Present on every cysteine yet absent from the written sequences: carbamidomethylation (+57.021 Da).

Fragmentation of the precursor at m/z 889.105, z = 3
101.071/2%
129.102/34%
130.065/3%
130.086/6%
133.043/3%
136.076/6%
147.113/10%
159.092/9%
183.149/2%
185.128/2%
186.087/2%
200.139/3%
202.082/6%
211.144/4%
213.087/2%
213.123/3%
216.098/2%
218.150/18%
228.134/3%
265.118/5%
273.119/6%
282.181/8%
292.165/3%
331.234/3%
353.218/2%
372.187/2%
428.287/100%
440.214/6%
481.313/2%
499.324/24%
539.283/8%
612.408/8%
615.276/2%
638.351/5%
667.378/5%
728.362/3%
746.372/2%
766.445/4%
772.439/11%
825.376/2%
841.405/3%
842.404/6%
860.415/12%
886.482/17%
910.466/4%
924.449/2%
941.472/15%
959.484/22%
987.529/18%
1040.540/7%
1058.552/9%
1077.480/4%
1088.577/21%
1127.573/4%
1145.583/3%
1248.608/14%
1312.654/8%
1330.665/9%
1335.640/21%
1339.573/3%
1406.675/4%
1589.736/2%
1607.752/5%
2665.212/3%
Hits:
1. EYKPDLNVVSNASCTTNCLAPLAK (0.99)
PTMs: only the fixed ones
Chemical formula: C113H185N31O39S2
Calculated monoisotopic mass: 2664.2887 Da
Matched intensity: 91%
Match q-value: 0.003
Residues whose order the peaks leave open: E1-L6
Assignments: 129.102 is y1-H2O, 130.086 is y1-NH3, 133.043 is Imm-C(cam), 136.076 is Imm-Y, 147.113 is y1, 183.149 is internal-PL-CO, 185.128 is internal-LA, 186.087 is internal-NA, 200.139 is y2-H2O, 202.082 is internal-SN, 211.144 is internal-PL, 213.087 is internal-PD, 216.098 is internal-TN, 218.150 is y2, 228.134 is internal-LN, 265.118 is a2, 273.119 is internal-SNA, 282.181 is internal-LAP, 292.165 is internal-YK, 331.234 is y3, 353.218 is internal-APLA, 372.187 is internal-VSNA, 428.287 is y4, 440.214 is internal-PDLN, 499.324 is y5, 539.283 is internal-PDLNV, 612.408 is y6, 615.276 is b5-H2O, 638.351 is internal-PDLNVV, 728.362 is b6-H2O, 746.372 is b6, 772.439 is y7, 842.404 is b7-H2O, 860.415 is b7, 886.482 is y8, 941.472 is b8-H2O, 959.484 is b8, 987.529 is y9, 1040.540 is b9-H2O, 1058.552 is b9, 1088.577 is y10, 1127.573 is b10-H2O, 1145.583 is b10, 1248.608 is y11, 1312.654 is b12-H2O, 1330.665 is b12, 1335.640 is y12, 1406.675 is y13, 1589.736 is y15-H2O, 1607.752 is y15

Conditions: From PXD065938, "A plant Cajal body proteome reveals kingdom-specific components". The sample was sourced from Nicotiana benthamiana. Sample conditions: material: leaf; extract: streptavidin-enriched biotinylated proteins; treatment: biotin labelling; method: Q Exactive HF, top7; pooled peak list. The peptides come from proteins digested with trypsin. The peak lists were processed by MaxQuant, which moves fragments of known charge to their 1+ m/z.